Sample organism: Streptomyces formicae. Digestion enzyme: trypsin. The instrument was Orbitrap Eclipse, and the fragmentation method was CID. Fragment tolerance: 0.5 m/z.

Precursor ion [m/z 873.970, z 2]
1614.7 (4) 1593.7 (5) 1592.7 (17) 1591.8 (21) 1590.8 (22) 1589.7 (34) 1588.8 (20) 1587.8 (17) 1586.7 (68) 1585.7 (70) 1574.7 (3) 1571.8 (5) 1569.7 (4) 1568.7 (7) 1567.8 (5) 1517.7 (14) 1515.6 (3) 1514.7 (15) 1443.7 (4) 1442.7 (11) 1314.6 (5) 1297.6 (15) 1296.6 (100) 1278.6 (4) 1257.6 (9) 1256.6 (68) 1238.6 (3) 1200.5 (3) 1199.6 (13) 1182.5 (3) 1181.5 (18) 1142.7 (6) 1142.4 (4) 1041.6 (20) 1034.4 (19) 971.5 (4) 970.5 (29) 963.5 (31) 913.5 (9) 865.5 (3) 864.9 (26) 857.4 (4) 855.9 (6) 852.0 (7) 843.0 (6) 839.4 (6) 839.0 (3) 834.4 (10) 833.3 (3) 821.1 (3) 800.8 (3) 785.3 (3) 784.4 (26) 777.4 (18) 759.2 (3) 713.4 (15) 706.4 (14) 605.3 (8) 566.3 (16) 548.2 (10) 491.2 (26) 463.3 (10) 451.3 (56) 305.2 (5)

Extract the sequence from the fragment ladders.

The precursor ion (m/z 873.970, charge 2+) has a neutral mass of 1745.925 Da.

y series, C-terminal residue first, counted from water plus a proton (19.018):
y1 451.3: +432.3 = K(+304.21)
y2 566.3: +115.0 = D
y3 713.4: +147.1 = F
y4 784.4: +71.0 = A
y5 913.5: +129.1 = E
y6 970.5: +57.0 = G
y7 1041.6: +71.1 = A
y8 1142.7: +101.1 = T
y9 1199.6: +56.9 = G
y10 1256.6: +57.0 = G
Gap from the last y ion to MH+: 490.3 = W with the terminal +304.21

b ions in order from the N-terminus, measured from a proton (1.007):
b1 491.2: +490.2 = W with the terminal +304.21
b2 548.2: +57.0 = G
b3 605.3: +57.1 = G
b4 706.4: +101.1 = T
b5 777.4: +71.0 = A
b6 834.4: +57.0 = G
b7 963.5: +129.1 = E
b8 1034.4: +70.9 = A
b9 1181.5: +147.1 = F
b10 1296.6: +115.1 = D
Interval from the last b ion to the full peptide (MH+ less H2O): 432.3 = K(+304.21)

Matched to [TMTpro]-WGGTAGEAFDK[TMTpro], 1745.923 Da calc.

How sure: firm, 99%
Explained peaks:
451.3,y1
463.3,a1
491.2,b1
548.2,b2
566.3,y2
605.3,b3
706.4,b4
713.4,y3
777.4,b5
784.4,y4
785.3,y4 iso1
834.4,b6
864.9,prec-H2O²⁺
913.5,y5
963.5,b7
970.5,y6
971.5,y6 iso1
1034.4,b8
1041.6,y7
1142.7,y8
1181.5,b9
1199.6,y9
1200.5,y9 iso1
1238.6,y10-H2O
1256.6,y10
1257.6,y10 iso1
1278.6,b10-H2O
1296.6,b10
1297.6,b10 iso1